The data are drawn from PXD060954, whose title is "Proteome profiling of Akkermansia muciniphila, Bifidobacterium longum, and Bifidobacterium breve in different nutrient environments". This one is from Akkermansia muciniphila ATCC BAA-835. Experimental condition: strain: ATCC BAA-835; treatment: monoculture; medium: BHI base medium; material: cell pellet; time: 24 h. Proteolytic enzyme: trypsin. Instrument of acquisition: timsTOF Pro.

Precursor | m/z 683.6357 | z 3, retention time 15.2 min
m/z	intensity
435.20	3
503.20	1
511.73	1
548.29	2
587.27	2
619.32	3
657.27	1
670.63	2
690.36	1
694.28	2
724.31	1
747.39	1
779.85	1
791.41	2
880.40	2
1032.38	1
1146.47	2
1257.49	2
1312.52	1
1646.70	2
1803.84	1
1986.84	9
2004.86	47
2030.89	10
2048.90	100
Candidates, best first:
* NMIDKDEYPQTAAIEMR, carrying an aluminium ion in place of three protons (+23.958 Da) at an undetermined site	40%
Labelled peaks:
m/z 2048.90: precursor
m/z 619.32: y5
m/z 435.20: y3
m/z 791.41: y7
m/z 548.29: y4
m/z 724.31: y12^2+
m/z 779.85: y13-NH3^2+
m/z 690.36: y6
m/z 1803.84: y15